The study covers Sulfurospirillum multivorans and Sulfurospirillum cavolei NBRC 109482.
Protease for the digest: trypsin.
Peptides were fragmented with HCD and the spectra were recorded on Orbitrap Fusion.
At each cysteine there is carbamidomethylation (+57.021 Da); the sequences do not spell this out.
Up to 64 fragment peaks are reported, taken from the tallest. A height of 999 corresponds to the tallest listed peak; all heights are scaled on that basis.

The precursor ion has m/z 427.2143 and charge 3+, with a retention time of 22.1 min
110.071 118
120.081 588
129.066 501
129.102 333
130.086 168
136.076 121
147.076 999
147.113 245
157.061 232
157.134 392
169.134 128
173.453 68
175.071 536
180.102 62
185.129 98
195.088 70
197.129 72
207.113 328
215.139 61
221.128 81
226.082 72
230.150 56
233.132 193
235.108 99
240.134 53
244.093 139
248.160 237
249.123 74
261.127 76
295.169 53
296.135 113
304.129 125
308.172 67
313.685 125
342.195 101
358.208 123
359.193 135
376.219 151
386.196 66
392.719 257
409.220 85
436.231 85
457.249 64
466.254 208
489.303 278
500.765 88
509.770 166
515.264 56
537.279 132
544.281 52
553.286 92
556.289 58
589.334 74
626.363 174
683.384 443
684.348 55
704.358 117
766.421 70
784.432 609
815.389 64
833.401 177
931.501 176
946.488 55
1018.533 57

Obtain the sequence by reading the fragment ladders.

The precursor has m/z 427.2143 and charge 3+, which gives a neutral mass of 1278.621 Da.

y fragments, read from the C-terminus, starting with one water and one proton (19.018):
y1 147.113: +128.095 = K
y2 248.160: +101.047 = T
y3 376.219: +128.059 = Q
y4 489.303: +113.084 = L/I
y5 626.363: +137.060 = H
y6 683.384: +57.021 = G
y7 784.432: +101.048 = T
y8 931.501: +147.069 = F
y9 1018.533: +87.032 = S
Interval from the last y ion to the full peptide (MH+): 261.10 = a gap consistent with C(+57.02) + T, or F + N, or M(+15.99) + N

So far the sequence reads [261.10 Da]SFTGHLQTK, with masses in place of the unread parts. Any L could be I.

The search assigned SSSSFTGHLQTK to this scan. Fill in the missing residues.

The gap of 261.10 is SSS, calculated 261.096.
The whole peptide comes to 1278.620 Da, against 1278.621 measured.

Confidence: 0.99
Ions assigned:
110.071,imm. H
120.081,imm. F
129.102,y1-H2O
130.086,y1-NH3
147.076,a2
147.113,y1
157.061,b2-H2O
175.071,b2
180.102,y3-NH3 2+
195.088,internal GH
207.113,internal SF-CO
221.128,internal FT-CO
230.150,y2-H2O
235.108,internal SF
244.093,b3-H2O
248.160,y2
249.123,internal FT
296.135,internal TGH
308.172,internal GHL
313.685,y5 2+
342.195,y6 2+
358.208,y3-H2O
359.193,y3-NH3
376.219,y3
392.719,y7 2+
409.220,internal TGHL
436.231,internal GHLQ
457.249,y8-H2O 2+
466.254,y8 2+
489.303,y4
500.765,y9-H2O 2+
509.770,y9 2+
544.281,y10-H2O 2+
553.286,y10 2+
626.363,y5
683.384,y6
766.421,y7-H2O
784.432,y7
931.501,y8
1018.533,y9
Looks chimeric with: ALM[Oxidation]IEDGEQKK [z=3] - b2 185.129, y5 589.334, y6 704.358, y7 833.401, y8 946.488